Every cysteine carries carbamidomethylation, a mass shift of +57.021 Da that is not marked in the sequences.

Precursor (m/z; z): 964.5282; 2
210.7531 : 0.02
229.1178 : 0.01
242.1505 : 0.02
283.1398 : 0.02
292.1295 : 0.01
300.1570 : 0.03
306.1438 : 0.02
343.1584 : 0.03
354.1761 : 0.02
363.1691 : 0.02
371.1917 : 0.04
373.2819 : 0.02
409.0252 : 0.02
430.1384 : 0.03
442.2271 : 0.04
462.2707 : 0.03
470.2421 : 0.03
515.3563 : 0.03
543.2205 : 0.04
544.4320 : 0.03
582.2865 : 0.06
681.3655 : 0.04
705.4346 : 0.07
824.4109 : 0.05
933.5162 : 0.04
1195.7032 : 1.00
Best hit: AAVEAYQPGQALDVAALLK
Match confidence: 0.90
Formula: C87H142N22O27 | Theoretical neutral mass: 1927.0415 Da | Precursor error: +0.2 ppm | Cleavages seen: 6 of 18 | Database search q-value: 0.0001 | Source protein: Large ribosomal subunit protein uL3c (CHLRE_48g761197v5, A8JE35) | Protein positions: 131-149 | Observed mass: 1927.042 Da | Order taken from the database: A1-V3, Y6-Q7, P8-V14, L17-K19
Fragment assignments: y12 = 1195.70 | internal PGQALD = 582.29 | b5 = 442.23 | b4 = 371.19 | internal AVE = 300.16 | y5 = 515.36 | internal QPG = 283.14 | internal PGQA = 354.18 | b3 = 242.15 | y3 = 373.28 | internal AYQ = 363.17 | internal VE = 229.12 | internal YQ = 292.13

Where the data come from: The sample was prepared from Chlamydomonas reinhardtii. Sample details: material: cells, membrane-enriched pellet; treatment: control (UV-B blocked); time: 16 h; medium: High Salt Medium. Digested with trypsin. Acquired on Q Exactive HF.